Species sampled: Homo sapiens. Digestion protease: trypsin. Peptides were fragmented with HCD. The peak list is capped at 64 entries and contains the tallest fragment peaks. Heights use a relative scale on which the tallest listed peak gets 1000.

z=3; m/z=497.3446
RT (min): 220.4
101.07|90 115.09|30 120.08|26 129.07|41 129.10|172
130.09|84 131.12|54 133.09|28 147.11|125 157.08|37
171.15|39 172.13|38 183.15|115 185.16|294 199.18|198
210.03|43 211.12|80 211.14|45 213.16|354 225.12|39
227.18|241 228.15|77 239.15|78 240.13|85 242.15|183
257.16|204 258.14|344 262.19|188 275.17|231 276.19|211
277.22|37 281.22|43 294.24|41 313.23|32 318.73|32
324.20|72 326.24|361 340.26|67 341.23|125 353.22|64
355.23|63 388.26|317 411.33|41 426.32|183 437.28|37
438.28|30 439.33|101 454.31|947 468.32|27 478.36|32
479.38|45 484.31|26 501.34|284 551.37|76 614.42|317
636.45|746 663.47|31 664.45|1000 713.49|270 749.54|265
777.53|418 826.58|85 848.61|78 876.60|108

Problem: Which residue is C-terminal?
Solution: That is lysine (K).

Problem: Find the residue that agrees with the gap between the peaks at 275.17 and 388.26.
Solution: Spacing 113.09 -> leucine or isoleucine (L/I), residue mass 113.08.

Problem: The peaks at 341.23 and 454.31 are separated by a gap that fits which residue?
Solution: Subtraction gives 113.08, which matches the residue mass of leucine or isoleucine (L/I) (113.08).

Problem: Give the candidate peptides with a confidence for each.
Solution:
1. ARLIPIIVLLLQK	confident

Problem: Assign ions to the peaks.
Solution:
147.11 → y1
275.17 → y2
388.26 → y3
501.34 → y4
614.42 → y5
713.49 → y6
826.58 → y7
228.15 → b2
341.23 → b3
454.31 → b4
551.37 → b5
276.19 → b5^2+
664.45 → b6
777.53 → b7
876.60 → b8
129.10 → y1-H2O
130.09 → y1-NH3
257.16 → y2-H2O
258.14 → y2-NH3
484.31 → y4-NH3
211.12 → b2-NH3
324.20 → b3-NH3
437.28 → b4-NH3
313.23 → a3
426.32 → a4
636.45 → a6
749.54 → a7
848.61 → a8
183.15 → int(IP-CO)
185.16 → int(IV-CO)
199.18 → int(LI-CO)
211.14 → int(IP)
213.16 → int(IV)
227.18 → int(LI)
242.15 → int(LQ)
326.24 → int(IIV)
340.26 → int(LLL)
355.23 → int(LLQ)
439.33 → int(IIVL)
468.32 → int(LLLQ)
101.07 → imm Q

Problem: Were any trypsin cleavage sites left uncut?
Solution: The chain stayed uncut after R2, which makes 1.

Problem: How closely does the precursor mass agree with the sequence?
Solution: The calculated m/z is 497.3446, so the error is 0.0 ppm.

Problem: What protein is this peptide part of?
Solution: Unconventional myosin-Ig (MYO1G, B0I1T2), residues 707 to 719.